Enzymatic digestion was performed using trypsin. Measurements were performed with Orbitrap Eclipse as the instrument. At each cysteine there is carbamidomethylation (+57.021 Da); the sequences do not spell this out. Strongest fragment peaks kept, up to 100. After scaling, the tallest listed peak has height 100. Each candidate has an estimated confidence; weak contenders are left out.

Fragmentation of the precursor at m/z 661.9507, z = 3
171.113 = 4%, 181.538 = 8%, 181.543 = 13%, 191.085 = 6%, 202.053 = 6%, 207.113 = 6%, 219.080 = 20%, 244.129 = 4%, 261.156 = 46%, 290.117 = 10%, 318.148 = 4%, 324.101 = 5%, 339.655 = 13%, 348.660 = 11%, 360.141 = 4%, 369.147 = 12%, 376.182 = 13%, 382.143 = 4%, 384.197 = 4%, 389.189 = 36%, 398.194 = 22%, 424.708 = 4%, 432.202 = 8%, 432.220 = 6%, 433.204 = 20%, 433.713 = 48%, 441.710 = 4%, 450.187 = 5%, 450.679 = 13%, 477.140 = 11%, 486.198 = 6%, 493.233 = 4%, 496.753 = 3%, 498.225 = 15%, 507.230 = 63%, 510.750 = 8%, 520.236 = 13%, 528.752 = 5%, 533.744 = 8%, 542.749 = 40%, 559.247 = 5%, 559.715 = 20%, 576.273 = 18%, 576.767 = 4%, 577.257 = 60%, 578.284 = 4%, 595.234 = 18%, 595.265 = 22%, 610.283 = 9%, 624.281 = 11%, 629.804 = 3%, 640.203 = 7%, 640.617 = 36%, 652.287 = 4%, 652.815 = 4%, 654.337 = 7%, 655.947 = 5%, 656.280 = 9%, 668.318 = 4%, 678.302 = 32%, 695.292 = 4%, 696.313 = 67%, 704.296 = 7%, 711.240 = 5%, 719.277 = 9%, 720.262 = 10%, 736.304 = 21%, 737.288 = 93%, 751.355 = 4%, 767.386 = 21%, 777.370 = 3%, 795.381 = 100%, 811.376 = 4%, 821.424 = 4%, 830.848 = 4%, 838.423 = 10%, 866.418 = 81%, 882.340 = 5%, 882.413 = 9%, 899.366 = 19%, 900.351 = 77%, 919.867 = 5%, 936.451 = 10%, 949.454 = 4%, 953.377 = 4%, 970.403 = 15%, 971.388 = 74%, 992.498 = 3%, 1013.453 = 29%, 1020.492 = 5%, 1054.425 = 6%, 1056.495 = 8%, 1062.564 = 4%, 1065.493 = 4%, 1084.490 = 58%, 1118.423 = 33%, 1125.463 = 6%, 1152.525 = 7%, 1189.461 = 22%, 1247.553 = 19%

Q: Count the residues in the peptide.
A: It has 18 residues.

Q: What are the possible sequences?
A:
1) RSGMYTVAM[Oxidation]AYCGSGN[Deamidated]NK: 0.95

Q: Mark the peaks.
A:
- 795.381: b7
- 737.288: y7
- 866.418: b8
- 900.351: y8
- 971.388: y9
- 696.313: b6
- 507.230: b9 2+
- 577.257: y6
- 1084.490: b10
- 433.713: b8 2+
- 261.156: y2
- 542.749: b10 2+
- 640.617: parent-CH4SO 3+
- 389.189: b7-H2O 2+
- 1118.423: y10
- 678.302: b6-H2O
- 1013.453: b9
- 398.194: b7 2+
- 595.265: b5
- 1189.461: y11
- 767.386: a7
- 559.715: y10 2+
- 433.204: y4
- 219.080: AM[Oxidation] internal
- 1247.553: b11
- 595.234: y11 2+
- 498.225: b9-H2O 2+
- 339.655: b6-H2O 2+
- 450.679: y8 2+
- 520.236: y5
- 376.182: y3
- 369.147: y7 2+
- 348.660: b6 2+
- 624.281: b11 2+
- 290.117: AM[Oxidation]A internal
- 720.262: y7-NH3
- 838.423: a8
- 719.277: y7-H2O
- 656.280: parent-NH3 3+
- 1056.495: a10
- 432.202: b4
- 533.744: b10-H2O 2+
- 704.296: b12 2+
- 1054.425: y10-CH4SO
- 1125.463: y11-CH4SO
- 191.085: AM[Oxidation]-CO internal
- 486.198: y9 2+
- 324.101: YC internal
- 882.340: y8-H2O
- 1020.492: b10-CH4SO
- 655.947: parent-H2O 3+
- 559.247: y6-H2O
- 171.113: VA internal
- 668.318: a6
- 695.292: y13 2+
- 360.141: y7-H2O 2+
- 382.143: M[Oxidation]AY internal
- 953.377: y9-H2O
- 424.708: b8-H2O 2+
- 244.129: y2-NH3
- 949.454: b9-CH4SO
- 318.148: VAM[Oxidation] internal
- 777.370: b7-H2O